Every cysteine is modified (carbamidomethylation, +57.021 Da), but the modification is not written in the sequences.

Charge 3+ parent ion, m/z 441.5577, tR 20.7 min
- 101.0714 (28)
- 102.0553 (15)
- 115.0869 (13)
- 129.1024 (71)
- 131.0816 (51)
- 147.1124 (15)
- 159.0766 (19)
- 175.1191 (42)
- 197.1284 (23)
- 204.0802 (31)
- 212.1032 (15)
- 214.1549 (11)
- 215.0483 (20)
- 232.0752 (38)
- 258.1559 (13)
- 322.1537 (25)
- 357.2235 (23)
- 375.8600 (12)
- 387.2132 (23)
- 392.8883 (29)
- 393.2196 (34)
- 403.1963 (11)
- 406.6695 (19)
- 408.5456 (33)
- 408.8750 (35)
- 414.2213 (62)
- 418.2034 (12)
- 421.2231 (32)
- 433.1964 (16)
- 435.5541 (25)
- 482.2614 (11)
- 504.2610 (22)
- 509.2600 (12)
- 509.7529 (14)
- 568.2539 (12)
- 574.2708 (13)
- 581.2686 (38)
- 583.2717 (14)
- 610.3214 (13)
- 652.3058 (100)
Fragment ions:
y1	175.1191
y2	322.1537
y3	421.2231
y4	568.2539
y2-CH4SO	258.1559
y3-CH4SO	357.2235
y4-CH4SO	504.2610
b4-NH3	482.2614
b5-NH3	610.3214
a1	101.0714
a2	214.1549
prec-H2O+++	435.5541
Imm-E	102.0553
Assignment: QLKEQQM(ox)VM(ox)R 90%
Elemental formula: C53H95N17O18S2 | Theoretical neutral mass: 1321.6482 Da | Precursor mass error: +2.3 ppm | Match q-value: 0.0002 | Stretches of unproven order: Q1-Q6

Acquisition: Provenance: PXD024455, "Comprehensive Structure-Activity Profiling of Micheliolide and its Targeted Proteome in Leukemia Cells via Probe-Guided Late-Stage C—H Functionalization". Sample from Homo sapiens. Sample details: strain: M9-ENL1; material: cell lysate; extract: neutravidin pull-down with biotinylated micheliolide probe. Proteolysis: trypsin. Spectra were recorded on Q Exactive Plus using HCD fragmentation.